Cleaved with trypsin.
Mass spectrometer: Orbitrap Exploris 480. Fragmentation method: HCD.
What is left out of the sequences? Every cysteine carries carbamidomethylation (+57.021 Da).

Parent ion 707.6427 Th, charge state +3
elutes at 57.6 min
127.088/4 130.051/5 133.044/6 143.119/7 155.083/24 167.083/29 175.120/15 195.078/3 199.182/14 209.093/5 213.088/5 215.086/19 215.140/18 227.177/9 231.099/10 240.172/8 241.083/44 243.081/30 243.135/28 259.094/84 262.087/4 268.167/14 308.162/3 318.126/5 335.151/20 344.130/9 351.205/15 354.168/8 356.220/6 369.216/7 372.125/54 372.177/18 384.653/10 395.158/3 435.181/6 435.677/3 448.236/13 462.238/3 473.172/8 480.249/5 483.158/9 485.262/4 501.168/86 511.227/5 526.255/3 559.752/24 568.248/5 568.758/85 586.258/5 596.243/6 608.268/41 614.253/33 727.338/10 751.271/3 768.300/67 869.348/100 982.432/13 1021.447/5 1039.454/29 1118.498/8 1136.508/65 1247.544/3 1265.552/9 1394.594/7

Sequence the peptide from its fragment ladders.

The precursor at m/z 707.6427 with charge 3+ has a neutral mass of 2119.906 Da.

In the y series, reading runs from the C-terminus and begins at water plus a proton (19.018):
y1 175.120: +156.102 = R
y2 335.151: +160.031 = C(+57.02)
y3 448.236: +113.085 = L/I
y4 608.268: +160.032 = C(+57.02)
y5 768.300: +160.032 = C(+57.02)
y6 869.348: +101.048 = T
y7 982.432: +113.084 = L/I
y8 1039.454: +57.022 = G
y9 1136.508: +97.054 = P
y10 1265.552: +129.044 = E
y11 1394.594: +129.042 = E
MH+ minus the last y ion: 726.32 = residues left unassigned

b series (read from the N-terminus; start 1.007, a proton):
b? 243.081: +242.074 = residues left unassigned
b? 372.125: +129.044 = E
b? 501.168: +129.043 = E
b? 614.253: +113.085 = L/I
b? 727.338: +113.085 = L/I

Combined: [242.074 Da]EELLEEPGLTCCLCR. These steps give only the mass of each gap. L = Leu or Ile.

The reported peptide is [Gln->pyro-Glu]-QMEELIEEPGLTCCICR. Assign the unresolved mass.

- [Gln->pyro-Glu]-QM: calculated 242.073, observed 242.074
The whole peptide comes to 2119.905 Da, against 2119.906 measured.

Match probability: 99%
Ion assignments: 175.120 y1 | 335.151 y2 | 448.236 y3 | 608.268 y4 | 768.300 y5 | 384.653 y5(2+) | 869.348 y6 | 435.181 y6(2+) | 982.432 y7 | 1039.454 y8 | 1136.508 y9 | 568.758 y9(2+) | 1265.552 y10 | 1394.594 y11 | 243.081 b2 | 372.125 b3 | 501.168 b4 | 614.253 b5 | 727.338 b6 | 318.126 y2-NH3 | 751.271 y5-NH3 | 1021.447 y8-H2O | 511.227 y8-H2O(2+) | 1118.498 y9-H2O | 559.752 y9-H2O(2+) | 1247.544 y10-H2O | 483.158 b4-H2O | 596.243 b5-H2O | 215.086 a2 | 344.130 a3 | 473.172 a4 | 586.258 a5 | 127.088 internal PG-CO | 155.083 internal PG | 199.182 internal LI-CO | 215.140 internal LT | 227.177 internal LI | 231.099 internal EE-CO | 241.083 internal EE-H2O | 243.135 internal EL | 259.094 internal EE | 262.087 internal TC | 268.167 internal PGL | 354.168 internal EEL-H2O | 356.220 internal ELI | 369.216 internal PGLT | 372.177 internal EEL | 485.262 internal EELI | 133.044 imm. C(cam)